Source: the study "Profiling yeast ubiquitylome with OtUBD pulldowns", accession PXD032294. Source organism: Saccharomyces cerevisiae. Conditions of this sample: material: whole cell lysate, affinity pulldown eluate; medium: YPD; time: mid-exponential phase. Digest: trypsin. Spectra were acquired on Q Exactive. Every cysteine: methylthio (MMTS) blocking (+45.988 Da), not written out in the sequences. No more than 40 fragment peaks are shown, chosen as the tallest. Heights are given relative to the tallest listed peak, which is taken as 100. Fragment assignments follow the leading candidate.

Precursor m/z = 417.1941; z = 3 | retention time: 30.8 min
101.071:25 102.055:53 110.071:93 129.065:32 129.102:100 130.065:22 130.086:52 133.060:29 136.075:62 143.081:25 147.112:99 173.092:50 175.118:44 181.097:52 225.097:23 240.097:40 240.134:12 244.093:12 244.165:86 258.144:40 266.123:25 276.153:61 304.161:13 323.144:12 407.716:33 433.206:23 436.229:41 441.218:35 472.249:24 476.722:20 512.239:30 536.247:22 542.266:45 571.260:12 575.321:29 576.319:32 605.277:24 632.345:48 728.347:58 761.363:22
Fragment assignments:
y1	175.118
y2	304.161
y3	441.218
y4	542.266
y5	728.347
y6++	433.206
y7++	476.722
y8++	512.239
a1	102.055
immonium H	110.071
Likeliest peptide: EPASHWTHER, probability 99%
Modified residues: none
Precursor mass error: -2.5 ppm
Explained intensity: 27%
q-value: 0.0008
Organism: Saccharomyces cerevisiae